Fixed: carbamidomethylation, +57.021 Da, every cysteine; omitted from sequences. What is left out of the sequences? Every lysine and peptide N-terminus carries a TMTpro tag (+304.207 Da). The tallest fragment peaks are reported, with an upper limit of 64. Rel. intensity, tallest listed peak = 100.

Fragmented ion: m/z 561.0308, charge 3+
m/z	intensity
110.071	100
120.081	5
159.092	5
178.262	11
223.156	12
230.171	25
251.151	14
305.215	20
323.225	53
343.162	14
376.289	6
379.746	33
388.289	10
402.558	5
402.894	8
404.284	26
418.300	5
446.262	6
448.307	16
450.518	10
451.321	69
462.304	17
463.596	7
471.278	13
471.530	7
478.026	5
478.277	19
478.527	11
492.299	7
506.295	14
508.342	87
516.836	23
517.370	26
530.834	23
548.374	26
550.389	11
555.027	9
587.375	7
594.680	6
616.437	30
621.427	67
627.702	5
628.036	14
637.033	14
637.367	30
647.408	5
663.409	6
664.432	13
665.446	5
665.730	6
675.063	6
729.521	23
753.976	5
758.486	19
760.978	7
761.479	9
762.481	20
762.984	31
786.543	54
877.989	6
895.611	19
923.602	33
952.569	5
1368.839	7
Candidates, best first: {"VIVLGHHLGK": "99%"}
Modifications: only the fixed ones | Monoisotopic mass: 1680.0696 Da | Precursor error: +0.6 ppm | Matched intensity: 58% | Backbone bonds with an ion: 9 of 9
Peak annotations: y1 (451.321) | y2 (508.342) | y3 (621.427) | y4 (758.486) | y4^2 (379.746) | y6 (952.569) | b1 (404.284) | b2 (517.370) | b3 (616.437) | b4 (729.521) | b5 (786.543) | b6 (923.602) | b6^2 (462.304) | b7^2 (530.834) | b8^2 (587.375) | a1 (376.289) | a6 (895.611) | precursor-18^3 (555.027) | internal-HL-28 (223.156) | internal-HL (251.151) | H immonium (110.071) | cleaved tag (305.215)

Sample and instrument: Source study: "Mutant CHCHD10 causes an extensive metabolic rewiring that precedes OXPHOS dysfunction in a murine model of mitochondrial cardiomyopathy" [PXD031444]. The material is from Mus musculus. Protease: trypsin. Acquired on Orbitrap Fusion Lumos with HCD.